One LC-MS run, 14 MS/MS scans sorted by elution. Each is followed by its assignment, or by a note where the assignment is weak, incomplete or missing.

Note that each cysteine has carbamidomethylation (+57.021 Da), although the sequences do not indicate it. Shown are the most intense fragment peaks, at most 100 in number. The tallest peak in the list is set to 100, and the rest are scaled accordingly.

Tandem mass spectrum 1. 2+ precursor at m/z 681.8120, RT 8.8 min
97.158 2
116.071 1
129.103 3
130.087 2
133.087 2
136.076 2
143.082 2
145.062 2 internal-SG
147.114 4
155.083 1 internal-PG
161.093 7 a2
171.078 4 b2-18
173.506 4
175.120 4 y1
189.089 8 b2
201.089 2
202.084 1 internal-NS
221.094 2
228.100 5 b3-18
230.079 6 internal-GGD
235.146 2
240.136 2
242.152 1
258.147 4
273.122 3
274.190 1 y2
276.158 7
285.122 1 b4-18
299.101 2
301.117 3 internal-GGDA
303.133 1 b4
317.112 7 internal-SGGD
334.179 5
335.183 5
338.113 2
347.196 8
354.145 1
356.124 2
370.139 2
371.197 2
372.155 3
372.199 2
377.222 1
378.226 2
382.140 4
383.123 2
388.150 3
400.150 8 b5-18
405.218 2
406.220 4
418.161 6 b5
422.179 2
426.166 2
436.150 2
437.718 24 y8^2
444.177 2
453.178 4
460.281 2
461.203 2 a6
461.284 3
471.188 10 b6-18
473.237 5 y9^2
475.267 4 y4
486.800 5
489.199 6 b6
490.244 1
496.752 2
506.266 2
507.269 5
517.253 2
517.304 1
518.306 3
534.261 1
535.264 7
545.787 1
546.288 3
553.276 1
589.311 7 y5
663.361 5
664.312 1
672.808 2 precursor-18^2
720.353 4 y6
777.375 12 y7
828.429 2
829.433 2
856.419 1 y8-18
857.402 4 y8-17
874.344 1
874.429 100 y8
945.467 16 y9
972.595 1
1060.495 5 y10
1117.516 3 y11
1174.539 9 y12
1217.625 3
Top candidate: TSGGDAPGMNSNVR (0.99)
Share of listed intensity explained: 63%; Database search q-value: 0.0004; Source protein: ATP-dependent 6-phosphofructokinase subunit beta (PFK2, P16862); Measured neutral mass: 1361.609 Da; Stretches of unproven order: T1-S2, S11-N12

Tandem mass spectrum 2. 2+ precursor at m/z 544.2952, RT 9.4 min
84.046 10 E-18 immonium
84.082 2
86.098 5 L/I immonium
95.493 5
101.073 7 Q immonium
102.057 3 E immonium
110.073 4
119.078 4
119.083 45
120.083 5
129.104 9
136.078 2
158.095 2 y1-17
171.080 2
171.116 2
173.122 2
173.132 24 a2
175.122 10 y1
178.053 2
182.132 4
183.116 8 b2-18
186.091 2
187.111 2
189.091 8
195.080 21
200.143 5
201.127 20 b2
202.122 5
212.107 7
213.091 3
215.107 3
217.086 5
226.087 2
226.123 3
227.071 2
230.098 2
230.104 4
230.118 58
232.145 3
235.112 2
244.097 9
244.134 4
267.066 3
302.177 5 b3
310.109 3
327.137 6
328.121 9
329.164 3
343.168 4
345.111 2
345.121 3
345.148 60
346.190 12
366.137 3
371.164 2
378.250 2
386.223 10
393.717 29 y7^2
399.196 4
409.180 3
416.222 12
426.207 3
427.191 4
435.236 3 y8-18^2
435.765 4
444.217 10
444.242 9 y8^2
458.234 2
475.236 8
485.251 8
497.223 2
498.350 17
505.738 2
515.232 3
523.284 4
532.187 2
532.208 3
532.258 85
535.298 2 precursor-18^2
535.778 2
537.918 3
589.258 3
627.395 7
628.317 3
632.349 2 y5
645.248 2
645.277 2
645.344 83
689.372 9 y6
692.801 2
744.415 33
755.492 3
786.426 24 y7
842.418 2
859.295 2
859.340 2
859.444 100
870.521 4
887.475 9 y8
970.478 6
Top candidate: TVTPGSEQIR (0.60); or something else (0.40)
Measured neutral mass: 1086.576 Da

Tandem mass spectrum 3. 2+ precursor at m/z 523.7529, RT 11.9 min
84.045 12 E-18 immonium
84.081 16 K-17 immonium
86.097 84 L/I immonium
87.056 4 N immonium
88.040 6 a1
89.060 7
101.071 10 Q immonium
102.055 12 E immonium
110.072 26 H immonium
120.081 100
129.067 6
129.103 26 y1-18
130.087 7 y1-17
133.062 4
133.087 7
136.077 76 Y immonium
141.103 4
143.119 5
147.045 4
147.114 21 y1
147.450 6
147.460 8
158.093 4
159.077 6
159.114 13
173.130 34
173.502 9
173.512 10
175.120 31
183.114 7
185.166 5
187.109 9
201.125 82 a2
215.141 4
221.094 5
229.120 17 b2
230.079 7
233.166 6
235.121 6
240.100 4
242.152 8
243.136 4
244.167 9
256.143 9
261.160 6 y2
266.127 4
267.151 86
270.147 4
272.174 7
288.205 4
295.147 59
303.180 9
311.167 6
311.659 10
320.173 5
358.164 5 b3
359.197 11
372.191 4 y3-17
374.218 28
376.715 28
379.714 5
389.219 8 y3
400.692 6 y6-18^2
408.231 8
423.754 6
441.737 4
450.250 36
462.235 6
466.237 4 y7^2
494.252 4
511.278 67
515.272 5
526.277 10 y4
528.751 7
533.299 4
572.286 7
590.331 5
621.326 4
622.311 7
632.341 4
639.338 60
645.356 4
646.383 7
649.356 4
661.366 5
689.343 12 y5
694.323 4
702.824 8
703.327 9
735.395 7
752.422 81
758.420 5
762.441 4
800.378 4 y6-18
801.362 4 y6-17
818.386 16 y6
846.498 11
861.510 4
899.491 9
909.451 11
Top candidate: DIEYHQNK (0.98)
Share of listed intensity explained: 32%; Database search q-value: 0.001; Source protein: Heat shock protein 26 (HSP26, P15992); Measured neutral mass: 1045.491 Da; Stretches of unproven order: none

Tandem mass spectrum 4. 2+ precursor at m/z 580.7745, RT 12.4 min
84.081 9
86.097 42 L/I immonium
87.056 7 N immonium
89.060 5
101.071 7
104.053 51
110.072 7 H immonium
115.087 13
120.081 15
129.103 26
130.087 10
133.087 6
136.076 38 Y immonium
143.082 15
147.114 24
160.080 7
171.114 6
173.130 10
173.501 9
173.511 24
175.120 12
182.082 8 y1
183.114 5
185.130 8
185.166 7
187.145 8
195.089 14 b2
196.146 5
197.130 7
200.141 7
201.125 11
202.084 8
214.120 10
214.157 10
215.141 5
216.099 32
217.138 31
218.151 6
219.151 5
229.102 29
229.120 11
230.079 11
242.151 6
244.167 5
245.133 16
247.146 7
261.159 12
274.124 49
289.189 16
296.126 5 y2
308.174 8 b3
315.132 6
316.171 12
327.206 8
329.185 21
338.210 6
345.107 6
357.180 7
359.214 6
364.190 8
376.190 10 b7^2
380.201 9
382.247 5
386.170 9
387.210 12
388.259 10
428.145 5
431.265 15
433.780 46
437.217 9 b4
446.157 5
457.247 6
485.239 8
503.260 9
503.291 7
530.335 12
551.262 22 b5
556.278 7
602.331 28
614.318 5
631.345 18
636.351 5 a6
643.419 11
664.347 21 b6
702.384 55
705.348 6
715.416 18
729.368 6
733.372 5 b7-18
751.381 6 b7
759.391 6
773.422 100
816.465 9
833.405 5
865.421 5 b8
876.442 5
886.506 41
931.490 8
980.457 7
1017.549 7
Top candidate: GHLENISNNY (0.90)
Share of listed intensity explained: 16%; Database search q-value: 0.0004; Source protein: Aconitate hydratase, mitochondrial (ACO1, P19414); Measured neutral mass: 1159.534 Da; Stretches of unproven order: G1-H2

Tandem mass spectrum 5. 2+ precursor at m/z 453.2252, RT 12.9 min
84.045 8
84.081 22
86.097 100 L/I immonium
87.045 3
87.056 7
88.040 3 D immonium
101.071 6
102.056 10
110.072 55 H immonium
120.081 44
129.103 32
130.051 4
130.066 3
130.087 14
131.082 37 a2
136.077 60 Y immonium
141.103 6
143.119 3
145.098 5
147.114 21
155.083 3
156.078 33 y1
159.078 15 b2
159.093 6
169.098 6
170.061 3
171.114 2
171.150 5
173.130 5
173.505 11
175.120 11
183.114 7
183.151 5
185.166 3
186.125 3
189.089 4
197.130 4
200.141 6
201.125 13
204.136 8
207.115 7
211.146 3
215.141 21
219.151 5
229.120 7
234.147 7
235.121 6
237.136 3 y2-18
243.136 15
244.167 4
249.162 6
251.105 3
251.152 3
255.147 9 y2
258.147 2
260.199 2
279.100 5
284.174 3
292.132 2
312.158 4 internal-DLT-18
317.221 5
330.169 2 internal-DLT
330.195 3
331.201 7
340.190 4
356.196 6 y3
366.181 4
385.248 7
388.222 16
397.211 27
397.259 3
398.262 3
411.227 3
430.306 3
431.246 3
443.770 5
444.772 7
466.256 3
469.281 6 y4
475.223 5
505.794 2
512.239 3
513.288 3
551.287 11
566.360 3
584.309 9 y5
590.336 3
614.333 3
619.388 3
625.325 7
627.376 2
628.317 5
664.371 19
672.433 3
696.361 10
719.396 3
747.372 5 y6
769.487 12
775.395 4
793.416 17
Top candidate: SAYDLTVH (0.85); or something else (0.15)
Share of listed intensity explained: 36%; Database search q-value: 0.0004; Source protein: Glycine--tRNA ligase 1, mitochondrial (GRS1, P38088); Measured neutral mass: 904.436 Da; Stretches of unproven order: S1-A2

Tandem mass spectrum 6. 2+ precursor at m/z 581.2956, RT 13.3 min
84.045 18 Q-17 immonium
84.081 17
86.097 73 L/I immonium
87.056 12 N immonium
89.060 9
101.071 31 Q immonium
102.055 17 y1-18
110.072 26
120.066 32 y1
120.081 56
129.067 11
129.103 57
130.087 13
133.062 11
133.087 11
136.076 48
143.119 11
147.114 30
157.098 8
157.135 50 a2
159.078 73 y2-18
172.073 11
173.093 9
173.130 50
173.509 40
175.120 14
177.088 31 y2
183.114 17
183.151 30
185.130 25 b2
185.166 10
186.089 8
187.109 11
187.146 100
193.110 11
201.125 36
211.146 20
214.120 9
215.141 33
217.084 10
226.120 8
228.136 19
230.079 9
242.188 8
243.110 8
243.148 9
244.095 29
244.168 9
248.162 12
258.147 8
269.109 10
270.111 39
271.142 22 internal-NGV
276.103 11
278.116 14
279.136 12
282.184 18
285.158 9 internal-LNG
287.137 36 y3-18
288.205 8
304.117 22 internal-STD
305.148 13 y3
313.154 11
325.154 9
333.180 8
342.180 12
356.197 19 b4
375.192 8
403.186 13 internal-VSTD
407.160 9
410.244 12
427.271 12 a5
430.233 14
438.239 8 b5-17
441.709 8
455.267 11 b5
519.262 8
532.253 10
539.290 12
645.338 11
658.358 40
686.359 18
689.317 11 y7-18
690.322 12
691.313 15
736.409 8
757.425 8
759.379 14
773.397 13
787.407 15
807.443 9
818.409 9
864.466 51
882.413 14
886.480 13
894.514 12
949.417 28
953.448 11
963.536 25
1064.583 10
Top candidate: ALNGVSTDVQGT (0.99)
Share of listed intensity explained: 28%; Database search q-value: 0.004; Source protein: Cofilin (COF1, Q03048); Measured neutral mass: 1160.577 Da; Stretches of unproven order: A1-L2, N3-G4, S6-V9

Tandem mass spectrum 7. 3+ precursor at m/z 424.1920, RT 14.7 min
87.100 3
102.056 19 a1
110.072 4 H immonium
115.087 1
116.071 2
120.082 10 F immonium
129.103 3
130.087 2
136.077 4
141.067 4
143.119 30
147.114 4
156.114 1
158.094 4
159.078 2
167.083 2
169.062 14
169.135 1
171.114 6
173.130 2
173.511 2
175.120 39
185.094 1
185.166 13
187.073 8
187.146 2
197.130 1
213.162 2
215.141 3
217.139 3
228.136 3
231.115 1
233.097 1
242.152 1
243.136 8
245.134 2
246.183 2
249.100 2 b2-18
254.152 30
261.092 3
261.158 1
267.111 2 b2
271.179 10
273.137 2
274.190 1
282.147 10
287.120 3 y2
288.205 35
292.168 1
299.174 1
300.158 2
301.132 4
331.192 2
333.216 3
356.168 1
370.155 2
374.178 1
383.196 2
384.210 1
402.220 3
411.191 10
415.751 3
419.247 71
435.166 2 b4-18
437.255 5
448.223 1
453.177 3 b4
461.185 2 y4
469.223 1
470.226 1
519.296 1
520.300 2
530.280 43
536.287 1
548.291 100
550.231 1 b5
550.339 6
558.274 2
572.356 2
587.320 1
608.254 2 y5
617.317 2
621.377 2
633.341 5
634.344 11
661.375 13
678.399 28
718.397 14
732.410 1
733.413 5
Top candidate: EHGEPLFSSHM (0.75); or something else (0.25)
Measured neutral mass: 1269.554 Da

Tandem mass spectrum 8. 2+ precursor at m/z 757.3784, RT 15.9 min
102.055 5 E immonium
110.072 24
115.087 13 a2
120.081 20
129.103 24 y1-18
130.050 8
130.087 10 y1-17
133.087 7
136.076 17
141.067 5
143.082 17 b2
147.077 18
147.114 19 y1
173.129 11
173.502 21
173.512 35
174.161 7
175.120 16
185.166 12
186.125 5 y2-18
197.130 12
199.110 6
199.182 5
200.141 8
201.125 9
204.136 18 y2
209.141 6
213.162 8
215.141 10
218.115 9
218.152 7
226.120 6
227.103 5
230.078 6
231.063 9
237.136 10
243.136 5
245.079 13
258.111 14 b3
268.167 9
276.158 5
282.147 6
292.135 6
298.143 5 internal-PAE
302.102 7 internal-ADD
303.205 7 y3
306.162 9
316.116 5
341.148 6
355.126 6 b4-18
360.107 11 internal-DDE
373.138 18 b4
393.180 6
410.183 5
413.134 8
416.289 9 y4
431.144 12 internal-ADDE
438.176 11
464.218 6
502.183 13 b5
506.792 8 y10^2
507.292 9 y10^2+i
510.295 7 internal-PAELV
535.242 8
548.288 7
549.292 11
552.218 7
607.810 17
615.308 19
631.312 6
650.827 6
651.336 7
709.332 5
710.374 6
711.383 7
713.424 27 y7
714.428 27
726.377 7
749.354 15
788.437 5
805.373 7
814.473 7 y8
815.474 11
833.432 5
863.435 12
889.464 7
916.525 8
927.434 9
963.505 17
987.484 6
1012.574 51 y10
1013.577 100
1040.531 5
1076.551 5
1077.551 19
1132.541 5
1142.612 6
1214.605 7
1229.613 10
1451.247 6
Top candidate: AADDEPTTPAELVGK (0.99)
Share of listed intensity explained: 28%; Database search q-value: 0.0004; Source protein: Fatty acid synthase subunit beta (FAS1, P07149); Measured neutral mass: 1512.742 Da; Stretches of unproven order: P6-T7, P9-E11

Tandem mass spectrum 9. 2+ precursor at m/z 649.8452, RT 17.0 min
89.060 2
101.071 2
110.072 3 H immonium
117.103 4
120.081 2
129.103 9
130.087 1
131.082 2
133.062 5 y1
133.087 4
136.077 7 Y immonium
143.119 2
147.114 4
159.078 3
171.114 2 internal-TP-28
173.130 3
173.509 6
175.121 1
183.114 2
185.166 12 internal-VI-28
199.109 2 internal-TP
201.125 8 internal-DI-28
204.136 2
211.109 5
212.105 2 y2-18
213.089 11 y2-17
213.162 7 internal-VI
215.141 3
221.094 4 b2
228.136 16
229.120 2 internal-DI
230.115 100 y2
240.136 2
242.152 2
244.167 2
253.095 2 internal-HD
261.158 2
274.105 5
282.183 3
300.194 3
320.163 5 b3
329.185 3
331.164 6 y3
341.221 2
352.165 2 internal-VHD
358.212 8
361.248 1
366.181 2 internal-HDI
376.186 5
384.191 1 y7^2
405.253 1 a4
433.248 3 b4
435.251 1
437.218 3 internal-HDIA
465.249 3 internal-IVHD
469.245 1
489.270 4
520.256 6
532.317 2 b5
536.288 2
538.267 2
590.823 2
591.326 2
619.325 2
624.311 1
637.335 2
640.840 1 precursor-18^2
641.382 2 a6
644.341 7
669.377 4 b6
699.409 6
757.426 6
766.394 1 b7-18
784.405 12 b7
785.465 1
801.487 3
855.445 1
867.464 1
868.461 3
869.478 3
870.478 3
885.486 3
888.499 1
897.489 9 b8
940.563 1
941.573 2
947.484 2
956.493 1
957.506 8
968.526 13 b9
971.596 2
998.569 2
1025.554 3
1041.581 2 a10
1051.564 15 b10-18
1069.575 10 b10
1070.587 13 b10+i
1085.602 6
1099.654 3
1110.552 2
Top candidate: YGVIVHDIATPN (0.99)
Share of listed intensity explained: 57%; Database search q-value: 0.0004; Source protein: Mannose-1-phosphate guanyltransferase (PSA1, P41940); Measured neutral mass: 1297.676 Da; Stretches of unproven order: Y1-G2

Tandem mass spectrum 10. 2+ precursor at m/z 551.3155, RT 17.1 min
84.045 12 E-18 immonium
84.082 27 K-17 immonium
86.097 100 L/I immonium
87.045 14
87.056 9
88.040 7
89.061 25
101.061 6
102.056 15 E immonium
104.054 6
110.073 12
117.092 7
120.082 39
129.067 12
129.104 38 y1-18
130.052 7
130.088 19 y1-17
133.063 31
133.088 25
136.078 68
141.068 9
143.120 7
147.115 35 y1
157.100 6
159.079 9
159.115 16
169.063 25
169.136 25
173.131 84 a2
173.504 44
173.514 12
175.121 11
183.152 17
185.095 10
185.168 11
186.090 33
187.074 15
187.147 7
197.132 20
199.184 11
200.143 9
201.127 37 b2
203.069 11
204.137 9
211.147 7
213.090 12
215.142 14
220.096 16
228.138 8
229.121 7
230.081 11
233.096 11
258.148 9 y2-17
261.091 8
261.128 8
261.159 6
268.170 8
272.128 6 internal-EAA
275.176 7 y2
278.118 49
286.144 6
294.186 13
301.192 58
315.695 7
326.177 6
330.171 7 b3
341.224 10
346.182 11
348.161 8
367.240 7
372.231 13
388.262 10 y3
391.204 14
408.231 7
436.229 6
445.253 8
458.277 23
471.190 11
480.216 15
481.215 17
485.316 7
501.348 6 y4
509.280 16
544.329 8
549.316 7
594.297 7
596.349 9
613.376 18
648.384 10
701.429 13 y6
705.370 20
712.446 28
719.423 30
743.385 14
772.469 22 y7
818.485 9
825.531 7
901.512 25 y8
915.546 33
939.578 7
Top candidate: SLEAAEILQK (0.98)
Share of listed intensity explained: 28%; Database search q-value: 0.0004; Source protein: Pyruvate dehydrogenase E1 component subunit beta, mitochondrial (PDB1, P32473); Measured neutral mass: 1100.616 Da; Stretches of unproven order: S1-L2, A5-E6

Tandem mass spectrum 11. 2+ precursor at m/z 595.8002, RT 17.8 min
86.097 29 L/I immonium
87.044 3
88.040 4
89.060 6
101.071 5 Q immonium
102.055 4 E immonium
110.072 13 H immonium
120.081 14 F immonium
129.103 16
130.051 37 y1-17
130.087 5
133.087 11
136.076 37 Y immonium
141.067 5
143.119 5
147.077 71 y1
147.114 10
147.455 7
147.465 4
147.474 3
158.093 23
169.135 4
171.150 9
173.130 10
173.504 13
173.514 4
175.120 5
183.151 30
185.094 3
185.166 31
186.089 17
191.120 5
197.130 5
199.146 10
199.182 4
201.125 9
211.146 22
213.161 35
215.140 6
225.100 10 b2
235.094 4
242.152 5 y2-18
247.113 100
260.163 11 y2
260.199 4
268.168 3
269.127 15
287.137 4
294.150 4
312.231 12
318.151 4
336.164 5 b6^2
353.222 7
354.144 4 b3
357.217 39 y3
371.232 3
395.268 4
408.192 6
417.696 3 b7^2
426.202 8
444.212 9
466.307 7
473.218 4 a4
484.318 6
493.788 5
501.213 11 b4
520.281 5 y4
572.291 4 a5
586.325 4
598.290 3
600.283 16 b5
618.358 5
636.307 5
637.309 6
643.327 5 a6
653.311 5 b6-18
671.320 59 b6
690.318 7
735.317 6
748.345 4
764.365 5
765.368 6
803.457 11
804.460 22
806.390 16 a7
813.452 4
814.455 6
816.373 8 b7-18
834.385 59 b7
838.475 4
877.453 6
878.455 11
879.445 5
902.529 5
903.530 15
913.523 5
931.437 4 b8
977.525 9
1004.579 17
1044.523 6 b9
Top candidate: HSEFVAYPIQ (0.99)
Share of listed intensity explained: 41%; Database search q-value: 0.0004; Measured neutral mass: 1189.586 Da; Stretches of unproven order: H1-S2

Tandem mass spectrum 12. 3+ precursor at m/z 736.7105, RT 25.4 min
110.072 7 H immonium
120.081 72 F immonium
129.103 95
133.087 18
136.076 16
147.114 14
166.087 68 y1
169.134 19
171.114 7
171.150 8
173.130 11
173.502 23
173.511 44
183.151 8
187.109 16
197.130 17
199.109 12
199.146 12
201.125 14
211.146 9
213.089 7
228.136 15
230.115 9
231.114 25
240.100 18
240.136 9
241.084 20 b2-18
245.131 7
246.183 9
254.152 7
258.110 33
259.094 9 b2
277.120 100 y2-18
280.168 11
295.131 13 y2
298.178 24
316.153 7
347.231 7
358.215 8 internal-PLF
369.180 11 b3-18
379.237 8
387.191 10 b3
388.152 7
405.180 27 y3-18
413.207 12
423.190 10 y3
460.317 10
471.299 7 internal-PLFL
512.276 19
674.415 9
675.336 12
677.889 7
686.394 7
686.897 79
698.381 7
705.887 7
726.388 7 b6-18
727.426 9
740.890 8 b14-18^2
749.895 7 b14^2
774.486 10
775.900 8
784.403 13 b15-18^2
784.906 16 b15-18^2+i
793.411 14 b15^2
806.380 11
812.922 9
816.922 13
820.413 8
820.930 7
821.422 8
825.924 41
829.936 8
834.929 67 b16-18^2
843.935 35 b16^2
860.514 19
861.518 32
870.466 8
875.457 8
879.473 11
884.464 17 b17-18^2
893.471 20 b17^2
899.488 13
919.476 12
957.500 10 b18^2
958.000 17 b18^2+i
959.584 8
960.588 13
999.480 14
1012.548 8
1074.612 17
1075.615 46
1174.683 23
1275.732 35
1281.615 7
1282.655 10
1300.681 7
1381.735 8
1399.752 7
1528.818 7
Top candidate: EEKPLFLVFHGGSGSTVQEF (0.90)
Share of listed intensity explained: 34%; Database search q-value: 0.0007; Source protein: Fructose-bisphosphate aldolase (FBA1, P14540); Measured neutral mass: 2207.110 Da; Stretches of unproven order: P4-G14

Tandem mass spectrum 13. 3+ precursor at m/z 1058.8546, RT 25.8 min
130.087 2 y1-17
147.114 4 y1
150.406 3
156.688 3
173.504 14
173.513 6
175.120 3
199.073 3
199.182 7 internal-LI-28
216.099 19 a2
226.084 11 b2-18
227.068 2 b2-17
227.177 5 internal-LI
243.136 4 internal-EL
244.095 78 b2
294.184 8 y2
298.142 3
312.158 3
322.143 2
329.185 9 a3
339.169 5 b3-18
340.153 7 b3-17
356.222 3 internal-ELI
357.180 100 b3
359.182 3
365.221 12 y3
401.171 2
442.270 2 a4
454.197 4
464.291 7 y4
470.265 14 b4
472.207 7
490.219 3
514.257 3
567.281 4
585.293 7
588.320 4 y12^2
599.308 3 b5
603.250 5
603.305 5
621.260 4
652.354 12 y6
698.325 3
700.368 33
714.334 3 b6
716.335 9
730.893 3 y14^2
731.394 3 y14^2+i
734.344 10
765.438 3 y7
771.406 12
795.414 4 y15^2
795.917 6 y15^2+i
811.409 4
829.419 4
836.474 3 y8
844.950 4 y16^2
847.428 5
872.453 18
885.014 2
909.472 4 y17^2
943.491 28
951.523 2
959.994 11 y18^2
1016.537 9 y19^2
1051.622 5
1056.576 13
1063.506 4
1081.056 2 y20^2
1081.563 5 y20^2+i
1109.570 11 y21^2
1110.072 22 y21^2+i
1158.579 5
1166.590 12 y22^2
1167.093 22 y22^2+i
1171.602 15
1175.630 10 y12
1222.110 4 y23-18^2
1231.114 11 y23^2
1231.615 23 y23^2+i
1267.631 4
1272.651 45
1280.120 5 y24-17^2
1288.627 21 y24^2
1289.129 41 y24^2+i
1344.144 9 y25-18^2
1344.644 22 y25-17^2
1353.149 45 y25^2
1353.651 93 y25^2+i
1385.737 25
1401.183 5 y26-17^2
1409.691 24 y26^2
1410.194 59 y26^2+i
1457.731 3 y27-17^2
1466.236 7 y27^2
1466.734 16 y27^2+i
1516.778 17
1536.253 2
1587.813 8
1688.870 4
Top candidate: NELIEDENGELTEVEREPGANAIGMVAFK (0.99)
Share of listed intensity explained: 70%; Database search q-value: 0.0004; Source protein: Acetyl-CoA carboxylase (ACC1, Q00955); Measured neutral mass: 3173.542 Da; Stretches of unproven order: N1-E2, R16-E17, P18-N21, G24-M25

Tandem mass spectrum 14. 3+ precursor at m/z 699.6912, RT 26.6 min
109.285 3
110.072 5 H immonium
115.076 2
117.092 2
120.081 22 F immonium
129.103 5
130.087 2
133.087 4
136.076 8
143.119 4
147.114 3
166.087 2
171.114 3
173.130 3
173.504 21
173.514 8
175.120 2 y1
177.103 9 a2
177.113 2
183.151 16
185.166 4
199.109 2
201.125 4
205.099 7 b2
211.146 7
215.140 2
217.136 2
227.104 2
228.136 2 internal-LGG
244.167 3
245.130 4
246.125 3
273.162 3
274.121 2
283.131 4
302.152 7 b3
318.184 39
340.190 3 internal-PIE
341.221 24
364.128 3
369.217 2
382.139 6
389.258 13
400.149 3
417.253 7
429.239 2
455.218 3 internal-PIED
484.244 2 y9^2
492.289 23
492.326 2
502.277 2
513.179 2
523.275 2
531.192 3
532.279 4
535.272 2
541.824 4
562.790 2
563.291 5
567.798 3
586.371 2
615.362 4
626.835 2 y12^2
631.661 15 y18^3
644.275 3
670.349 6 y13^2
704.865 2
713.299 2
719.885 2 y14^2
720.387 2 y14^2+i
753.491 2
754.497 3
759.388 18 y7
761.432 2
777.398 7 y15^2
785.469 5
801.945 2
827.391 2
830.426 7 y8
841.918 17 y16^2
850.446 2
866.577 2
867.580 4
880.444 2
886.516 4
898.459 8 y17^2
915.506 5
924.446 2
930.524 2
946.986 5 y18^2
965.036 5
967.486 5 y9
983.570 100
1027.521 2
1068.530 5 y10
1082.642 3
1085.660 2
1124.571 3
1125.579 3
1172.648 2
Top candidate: GFPIEDVSAITHAPEMLGGR (0.99)
Share of listed intensity explained: 27%; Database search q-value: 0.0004; Source protein: Bifunctional purine biosynthesis protein ADE17 (ADE17, P38009); Measured neutral mass: 2096.052 Da; Stretches of unproven order: G1-F2, A9-I10, P14-G19

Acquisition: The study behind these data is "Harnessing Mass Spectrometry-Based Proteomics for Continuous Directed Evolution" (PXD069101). The sample analysed here came from Saccharomyces cerevisiae. Peptides were produced with trypsin as the protease. Spectra were acquired by HCD fragmentation.